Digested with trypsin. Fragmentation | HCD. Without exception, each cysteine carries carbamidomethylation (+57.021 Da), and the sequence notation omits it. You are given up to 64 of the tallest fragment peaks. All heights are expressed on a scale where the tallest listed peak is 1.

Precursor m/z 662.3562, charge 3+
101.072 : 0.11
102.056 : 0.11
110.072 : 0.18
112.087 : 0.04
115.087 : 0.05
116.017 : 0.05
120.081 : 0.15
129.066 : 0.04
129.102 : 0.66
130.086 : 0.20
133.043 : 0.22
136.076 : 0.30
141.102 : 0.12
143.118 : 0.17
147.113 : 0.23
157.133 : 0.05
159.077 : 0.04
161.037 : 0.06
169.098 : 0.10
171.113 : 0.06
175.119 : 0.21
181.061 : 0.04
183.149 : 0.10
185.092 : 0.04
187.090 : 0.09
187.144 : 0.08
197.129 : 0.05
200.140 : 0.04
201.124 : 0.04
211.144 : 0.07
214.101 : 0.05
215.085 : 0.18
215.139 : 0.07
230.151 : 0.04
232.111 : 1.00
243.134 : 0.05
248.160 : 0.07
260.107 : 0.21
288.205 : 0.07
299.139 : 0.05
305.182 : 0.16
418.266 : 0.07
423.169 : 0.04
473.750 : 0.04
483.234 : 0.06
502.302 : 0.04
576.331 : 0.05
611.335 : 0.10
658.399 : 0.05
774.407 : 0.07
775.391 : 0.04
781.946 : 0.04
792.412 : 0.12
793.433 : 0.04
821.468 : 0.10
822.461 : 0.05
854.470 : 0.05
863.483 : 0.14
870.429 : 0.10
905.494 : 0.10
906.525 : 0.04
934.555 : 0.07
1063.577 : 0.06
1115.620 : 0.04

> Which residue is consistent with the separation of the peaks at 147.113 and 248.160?
The residue matching the gap of 101.047 is threonine (T), residue mass 101.048.

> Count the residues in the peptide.
Residues: 17.

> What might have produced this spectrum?
CVYYRKPLLESGTLGTK - 99%

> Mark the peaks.
102.06 → imm(E)
112.09 → imm(R-NH3)
129.10 → y1-H2O
130.09 → y1-NH3
133.04 → a1
136.08 → imm(Y)
143.12 → int(LG-CO)
147.11 → y1
159.08 → int(GT)
171.11 → int(LG)
183.15 → int(PL-CO)
187.14 → int(TL-CO)
197.13 → int(TL-H2O)
201.12 → y4-NH3^2
211.14 → int(PL)
215.14 → int(TL)
230.15 → y2-H2O
232.11 → a2
243.13 → int(LE)
248.16 → y2
260.11 → b2
305.18 → y3
418.27 → y4
423.17 → b3
483.23 → int(YYR)
576.33 → y6
775.39 → y8-NH3
781.95 → y14^2
792.41 → y8
854.47 → y15-H2O^2
863.48 → y15^2
870.43 → b6
905.49 → y9
1115.62 → y11

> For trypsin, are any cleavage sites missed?
The chain stayed uncut after R5, which makes 1.

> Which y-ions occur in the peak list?
y1, y2, y3, y4, y6, y8, y9, y11, y14 and y15.